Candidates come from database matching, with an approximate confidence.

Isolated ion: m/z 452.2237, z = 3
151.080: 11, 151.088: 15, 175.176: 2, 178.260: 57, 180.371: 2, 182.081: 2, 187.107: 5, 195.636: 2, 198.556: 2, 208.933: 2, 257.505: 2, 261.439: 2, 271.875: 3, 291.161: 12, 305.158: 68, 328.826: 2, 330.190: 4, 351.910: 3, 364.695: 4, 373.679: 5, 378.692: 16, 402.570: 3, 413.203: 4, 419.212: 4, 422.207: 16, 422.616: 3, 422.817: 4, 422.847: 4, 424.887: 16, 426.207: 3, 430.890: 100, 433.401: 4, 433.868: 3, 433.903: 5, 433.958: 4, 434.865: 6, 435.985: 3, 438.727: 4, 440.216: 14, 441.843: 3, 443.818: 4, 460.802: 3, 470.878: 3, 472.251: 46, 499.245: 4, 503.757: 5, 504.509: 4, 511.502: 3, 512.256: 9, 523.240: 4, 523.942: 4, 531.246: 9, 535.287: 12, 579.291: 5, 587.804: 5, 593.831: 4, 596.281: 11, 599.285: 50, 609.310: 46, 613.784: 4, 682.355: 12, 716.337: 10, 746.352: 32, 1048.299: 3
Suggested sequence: RVSEHFSAM[Oxidation]FK 0.99
Modified residues: oxidation on M9; Formula: C60H91N17O17S; Theoretical neutral mass: 1353.6500 Da; Error: -0.5 ppm; Explained intensity: 60%; Backbone bonds with an ion: 5 of 10; Source protein: Tubulin beta-1 chain (TUBB1, Q9H4B7); Protein positions: 380-390; Organism: Homo sapiens
Ion assignments:
187.107 internal VS
305.158 b5^2+
373.679 y6^2+
378.692 b6^2+
413.203 b7-H2O^2+
422.207 b7^2+
430.890 prec-CH4SO^3+
472.251 b4
512.256 y4
531.246 b9^2+
535.287 y5-CH4SO
599.285 y5
609.310 b5
682.355 y6-CH4SO
746.352 y6

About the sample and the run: The biological source of the sample is Homo sapiens. The sample: material: brain tumor tissue; clinical group: medulloblastoma; extract: HLA class I immunoprecipitation (W6/32). Protease: none. Fragmentation was carried out by CID, with Orbitrap Fusion Lumos as the instrument.